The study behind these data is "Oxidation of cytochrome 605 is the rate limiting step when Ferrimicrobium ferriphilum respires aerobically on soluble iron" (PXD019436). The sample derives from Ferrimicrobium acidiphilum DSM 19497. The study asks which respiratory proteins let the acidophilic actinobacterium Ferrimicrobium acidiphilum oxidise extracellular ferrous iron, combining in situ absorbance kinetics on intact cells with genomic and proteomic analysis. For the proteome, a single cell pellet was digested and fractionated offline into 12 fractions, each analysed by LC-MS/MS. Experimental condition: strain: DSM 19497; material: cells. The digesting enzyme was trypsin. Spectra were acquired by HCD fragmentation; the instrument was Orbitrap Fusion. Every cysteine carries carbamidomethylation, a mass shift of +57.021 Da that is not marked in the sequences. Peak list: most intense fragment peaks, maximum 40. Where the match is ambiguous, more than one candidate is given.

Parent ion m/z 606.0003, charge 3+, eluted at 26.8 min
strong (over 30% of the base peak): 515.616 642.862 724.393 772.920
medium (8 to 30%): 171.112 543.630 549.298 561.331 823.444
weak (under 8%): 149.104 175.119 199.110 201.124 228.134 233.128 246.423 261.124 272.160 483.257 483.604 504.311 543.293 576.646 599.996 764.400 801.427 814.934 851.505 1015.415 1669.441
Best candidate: AVTPYYNRPPQAGLIR (99%)
Modifications: none
Elemental formula: C83H130N24O22
Calculated mass: 1814.9792 Da
Explained intensity: 91%
Bond coverage: 8 of 15
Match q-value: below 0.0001
Taxon: Ferrimicrobium acidiphilum
Neutral mass: 1814.979 Da
Annotation: 171.112 b(2), 175.119 y(1), 201.124 VT internal, 233.128 PY-CO internal, 261.124 PY internal, 272.160 b(3), 504.311 y(9)^2+, 515.616 y(13)^3+, 549.298 y(14)^3+, 561.331 y(10)^2+, 599.996 p-H2O^3+, 642.862 y(11)^2+, 724.393 y(12)^2+, 764.400 y(13)-NH3^2+, 772.920 y(13)^2+, 814.934 y(14)-NH3^2+, 823.444 y(14)^2+, 851.505 y(8)